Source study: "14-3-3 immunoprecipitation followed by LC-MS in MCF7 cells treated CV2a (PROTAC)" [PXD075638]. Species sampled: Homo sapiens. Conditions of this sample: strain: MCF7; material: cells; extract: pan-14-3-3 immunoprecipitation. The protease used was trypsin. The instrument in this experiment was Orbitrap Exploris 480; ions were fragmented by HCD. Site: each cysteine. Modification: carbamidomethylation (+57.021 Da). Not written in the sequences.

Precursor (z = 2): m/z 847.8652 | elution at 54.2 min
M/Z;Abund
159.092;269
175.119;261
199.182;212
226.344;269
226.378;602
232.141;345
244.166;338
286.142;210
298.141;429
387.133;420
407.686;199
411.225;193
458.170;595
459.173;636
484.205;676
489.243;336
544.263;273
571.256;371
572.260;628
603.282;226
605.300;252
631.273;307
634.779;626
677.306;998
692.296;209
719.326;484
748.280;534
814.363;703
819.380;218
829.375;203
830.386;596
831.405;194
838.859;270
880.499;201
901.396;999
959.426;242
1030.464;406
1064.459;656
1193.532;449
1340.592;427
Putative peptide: (-17.03)-QSLDGFYSHGMGAEGR
Probability correct: 99%
Modified residues: cyclisation to pyroglutamate on the N-terminus | Elemental formula: C72H103N21O25S | Bonds covered: 10 of 15 | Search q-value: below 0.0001 | Source protein: A-kinase anchor protein 13 (AKAP13, Q12802) | Stretches of unproven order: Q1-L3, G10-M11, G12-E14
Ions assigned:
901.396,y9
677.306,y7
814.363,y8
484.205,b5
1064.459,y10
634.779,y12^2+
232.141,y2
489.243,y5
631.273,b6
838.859,p-H2O^2+
175.119,y1
603.282,a6
286.142,internal LDG
692.296,y13^2+
407.686,y8^2+